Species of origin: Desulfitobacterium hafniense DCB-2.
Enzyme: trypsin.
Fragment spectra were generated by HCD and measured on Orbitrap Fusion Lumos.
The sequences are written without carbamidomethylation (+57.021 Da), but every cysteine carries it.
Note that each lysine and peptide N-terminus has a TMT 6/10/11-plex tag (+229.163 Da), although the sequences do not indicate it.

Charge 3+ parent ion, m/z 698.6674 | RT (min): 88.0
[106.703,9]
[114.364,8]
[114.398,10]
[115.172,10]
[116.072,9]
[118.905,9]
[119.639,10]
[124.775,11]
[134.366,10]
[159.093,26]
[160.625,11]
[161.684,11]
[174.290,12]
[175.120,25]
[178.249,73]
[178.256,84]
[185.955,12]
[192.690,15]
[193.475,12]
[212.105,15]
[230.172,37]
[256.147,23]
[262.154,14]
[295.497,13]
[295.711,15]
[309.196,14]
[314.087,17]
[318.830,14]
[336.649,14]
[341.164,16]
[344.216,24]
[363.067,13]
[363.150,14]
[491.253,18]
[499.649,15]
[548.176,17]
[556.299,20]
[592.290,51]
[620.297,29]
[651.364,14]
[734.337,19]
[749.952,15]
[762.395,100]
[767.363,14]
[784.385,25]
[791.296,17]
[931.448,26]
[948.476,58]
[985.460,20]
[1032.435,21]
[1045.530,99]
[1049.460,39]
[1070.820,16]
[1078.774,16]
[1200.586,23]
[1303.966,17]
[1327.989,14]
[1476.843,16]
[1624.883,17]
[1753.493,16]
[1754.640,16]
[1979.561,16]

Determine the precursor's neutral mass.
2092.980 Da; that is (m/z − 1.00728) times 3.

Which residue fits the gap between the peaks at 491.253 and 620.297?
Gap of 129.044 observed, consistent with residue mass 129.043 for glutamate (E).

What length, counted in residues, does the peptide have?
The peptide is 16 residues long.

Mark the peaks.
175.120 y1 | 262.154 y2 | 592.290 y5 | 762.395 y7 | 948.476 y8 | 1045.530 y9 | 344.216 b1 | 491.253 b2 | 620.297 b3 | 734.337 b4 | 1049.460 b7 | 931.448 y8-NH3 | 556.299 b3-CH4SO | 784.385 b5-CH4SO | 985.460 b7-CH4SO | 1032.435 b7-NH3 | 341.164 internal PWG | 159.093 imm. W | 230.172 cleaved tag

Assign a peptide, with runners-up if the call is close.
NM[+15.9949]ENNSNPWGIGWSSR
Conf.: 99%

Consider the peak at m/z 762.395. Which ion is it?
m/z 762.395 is due to y7, that is, the last 7 residues (GIGWSSR), charge 1+.

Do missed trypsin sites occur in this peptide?
Missed sites: 0.

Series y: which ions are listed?
y1, y2, y5, y7, y8 and y9.